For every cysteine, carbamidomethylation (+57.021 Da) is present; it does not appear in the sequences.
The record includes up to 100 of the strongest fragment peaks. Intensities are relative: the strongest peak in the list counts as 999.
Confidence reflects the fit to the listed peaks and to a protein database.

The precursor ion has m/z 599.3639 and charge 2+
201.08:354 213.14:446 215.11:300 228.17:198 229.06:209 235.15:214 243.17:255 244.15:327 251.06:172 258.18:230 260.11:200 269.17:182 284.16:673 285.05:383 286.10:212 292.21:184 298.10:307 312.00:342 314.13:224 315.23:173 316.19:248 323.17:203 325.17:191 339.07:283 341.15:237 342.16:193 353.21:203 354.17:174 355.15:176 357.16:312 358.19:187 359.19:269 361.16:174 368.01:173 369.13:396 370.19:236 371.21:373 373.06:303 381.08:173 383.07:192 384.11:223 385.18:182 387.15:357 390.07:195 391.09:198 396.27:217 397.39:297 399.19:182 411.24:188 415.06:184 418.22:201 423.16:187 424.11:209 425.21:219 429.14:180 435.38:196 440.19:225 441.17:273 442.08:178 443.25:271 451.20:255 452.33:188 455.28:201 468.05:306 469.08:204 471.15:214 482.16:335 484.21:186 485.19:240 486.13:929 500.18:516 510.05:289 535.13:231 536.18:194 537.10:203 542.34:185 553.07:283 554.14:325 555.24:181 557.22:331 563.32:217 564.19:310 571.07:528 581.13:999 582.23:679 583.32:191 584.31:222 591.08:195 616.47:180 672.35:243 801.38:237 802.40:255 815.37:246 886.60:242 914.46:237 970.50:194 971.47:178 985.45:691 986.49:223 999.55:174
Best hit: VIAIEDGIIVR, probability 0.90
Modifications: none | Elemental formula: C54H96N14O16 | Calculated mass: 1196.7129 Da | Error: +0.3 ppm | Protein: Cell division ATP-binding protein FtsE (ftsE, O34814) | Residues: 207-217 | Taxon: Bacillus subtilis | Measured neutral mass: 1196.713 Da | Order taken from the database: V1-I2, I9-R11
Annotated peaks: {"b2": 213.14, "b3": 284.16, "y3-18 or a4": 369.13, "y3": 387.15, "y4-18": 482.16, "y4": 500.18, "y5": 557.22, "y6": 672.35, "y7": 801.38, "y8": 914.46, "y9": 985.45, "y9 13C": 986.49}

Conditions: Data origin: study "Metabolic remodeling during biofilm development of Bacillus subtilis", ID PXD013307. Species: Bacillus subtilis subsp. subtilis NCIB 3610 = ATCC 6051 = DSM 10. Sample conditions: strain: NCIB 3610; material: pellicle biofilm cells; time: 32 h. Protease used: trypsin. These are HCD spectra. Fragment masses are of low resolution, good to about 0.5 m/z.